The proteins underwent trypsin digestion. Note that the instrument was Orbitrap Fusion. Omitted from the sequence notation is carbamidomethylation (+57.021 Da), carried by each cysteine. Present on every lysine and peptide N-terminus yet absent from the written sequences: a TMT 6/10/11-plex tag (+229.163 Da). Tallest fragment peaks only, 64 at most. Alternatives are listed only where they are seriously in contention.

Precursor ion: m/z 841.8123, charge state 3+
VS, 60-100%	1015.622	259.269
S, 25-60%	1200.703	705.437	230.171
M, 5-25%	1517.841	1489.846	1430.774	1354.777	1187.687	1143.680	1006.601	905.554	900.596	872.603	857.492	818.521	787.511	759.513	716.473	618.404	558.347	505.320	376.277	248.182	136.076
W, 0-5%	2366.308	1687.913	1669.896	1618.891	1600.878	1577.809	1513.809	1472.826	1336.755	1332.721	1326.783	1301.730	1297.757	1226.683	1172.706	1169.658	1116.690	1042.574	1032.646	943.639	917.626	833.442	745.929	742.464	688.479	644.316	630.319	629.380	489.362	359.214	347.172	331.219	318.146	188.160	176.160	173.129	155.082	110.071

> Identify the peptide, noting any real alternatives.
EKAIDQGPGYTSISLEK, probability 0.99

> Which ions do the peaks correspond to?
136.076 imm(Y), 155.082 internal GP, 230.171 tag ion, 318.146 internal PGY, 331.219 a1, 359.214 b1, 376.277 y1, 505.320 y2, 618.404 y3, 688.479 a2, 705.437 y4, 716.473 b2, 759.513 a3, 787.511 b3, 818.521 y5, 872.603 a4, 900.596 b4, 905.554 y6, 1006.601 y7, 1015.622 b5, 1143.680 b6, 1169.658 y8, 1172.706 a7, 1200.703 b7, 1226.683 y9, 1297.757 b8, 1326.783 a9, 1354.777 b9, 1489.846 a10, 1517.841 b10, 1600.878 b11-H2O, 1618.891 b11, 1687.913 b12-H2O